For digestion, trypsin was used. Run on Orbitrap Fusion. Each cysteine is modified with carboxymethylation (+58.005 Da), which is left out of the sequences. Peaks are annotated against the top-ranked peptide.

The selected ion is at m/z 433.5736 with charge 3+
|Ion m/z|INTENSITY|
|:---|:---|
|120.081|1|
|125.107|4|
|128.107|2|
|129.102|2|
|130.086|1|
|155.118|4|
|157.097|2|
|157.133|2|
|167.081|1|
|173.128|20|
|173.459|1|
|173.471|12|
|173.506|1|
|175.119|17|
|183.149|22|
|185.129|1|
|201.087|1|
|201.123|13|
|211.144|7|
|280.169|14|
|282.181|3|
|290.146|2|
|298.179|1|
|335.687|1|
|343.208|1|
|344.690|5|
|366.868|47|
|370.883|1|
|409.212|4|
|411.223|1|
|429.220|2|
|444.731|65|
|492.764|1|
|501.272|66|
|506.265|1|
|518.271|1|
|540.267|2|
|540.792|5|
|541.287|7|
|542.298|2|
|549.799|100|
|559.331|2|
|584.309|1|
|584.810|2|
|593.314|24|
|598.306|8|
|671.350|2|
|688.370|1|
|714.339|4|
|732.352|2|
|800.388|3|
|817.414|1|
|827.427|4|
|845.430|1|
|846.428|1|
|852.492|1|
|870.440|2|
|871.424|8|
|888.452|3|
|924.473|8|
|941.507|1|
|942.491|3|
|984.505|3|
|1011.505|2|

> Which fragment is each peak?
175.119 = y1 +R, 290.146 = y2 +D, 559.331 = y4 +LR, 280.169 = y4^2, 688.370 = y5 +E, 344.690 = y5^2, 817.414 = y6 +E, 409.212 = y6^2, 888.452 = y7 +A, 444.731 = y7^2, 501.272 = y8^2 +L, 549.799 = y9^2 +P, 366.868 = y9^3, 593.314 = y10^2 +S, 201.123 = b2 +LS, 298.179 = b3 +P, 429.220 = y3-NH3, 671.350 = y5-NH3, 335.687 = y5-H2O^2, 800.388 = y6-NH3, 870.440 = y7-H2O, 871.424 = y7-NH3, 984.505 = y8-NH3, 492.764 = y8-NH3^2, 540.792 = y9-H2O^2, 541.287 = y9-NH3^2, 584.309 = y10-H2O^2, 173.128 = a2, 157.133 = internal LA-CO, 183.149 = internal PL-CO, 185.129 = internal LA, 201.087 = internal AE, 211.144 = internal PL, 282.181 = internal PLA, 411.223 = internal PLAE, 540.267 = internal PLAEE, 584.810 = y10-H2O^2 13C

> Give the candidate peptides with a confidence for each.
  LSPLAEELRDR (99%)